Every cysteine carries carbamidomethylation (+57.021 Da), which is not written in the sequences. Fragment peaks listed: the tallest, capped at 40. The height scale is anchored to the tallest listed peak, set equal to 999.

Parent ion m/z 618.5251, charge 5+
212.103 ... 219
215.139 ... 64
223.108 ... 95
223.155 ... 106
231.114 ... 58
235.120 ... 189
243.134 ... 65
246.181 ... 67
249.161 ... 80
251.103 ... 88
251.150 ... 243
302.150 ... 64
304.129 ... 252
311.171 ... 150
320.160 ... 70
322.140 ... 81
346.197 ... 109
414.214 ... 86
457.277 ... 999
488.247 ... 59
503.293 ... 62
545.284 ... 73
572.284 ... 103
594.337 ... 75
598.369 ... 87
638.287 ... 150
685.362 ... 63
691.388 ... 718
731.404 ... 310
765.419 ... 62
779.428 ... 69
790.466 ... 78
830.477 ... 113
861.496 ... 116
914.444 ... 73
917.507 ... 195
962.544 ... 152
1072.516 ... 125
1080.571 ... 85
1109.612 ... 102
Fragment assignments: 246.181 y2; 457.277 y4; 594.337 y5; 691.388 y6; 346.197 y6^2+; 790.466 y7; 861.496 y8; 962.544 y9; 1109.612 y10; 322.140 b3; 572.284 b5; 685.362 b6; 1072.516 b10; 304.129 b3-H2O; 212.103 int(PN); 223.108 int(SY-CO); 223.155 int(IH-CO); 235.120 int(PH); 251.103 int(SY); 251.150 int(IH); 302.150 int(FTA-H2O); 311.171 int(PNV); 320.160 int(FTA); 414.214 int(YIH); 545.284 int(PHPNV)
Leading candidate: ASYIHLQGSDLRPQFHQFTAVPHPNVK as its M+1 isotope, 90%
Molecular formula: C141H211N41O38; Monoisotopic mass: 3086.5839 Da; Intensity explained: 74%; Bonds covered: 12 of 26; Organism: Homo sapiens; Neutral mass: 3087.589 Da (M+1 peak); Order taken from the database: A1-Y3, I4-H5, Q7-D10, L11-Q17, P24-N25, V26-K27

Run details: The sample was obtained from Homo sapiens. Proteolysis: trypsin. Fragmentation used: HCD.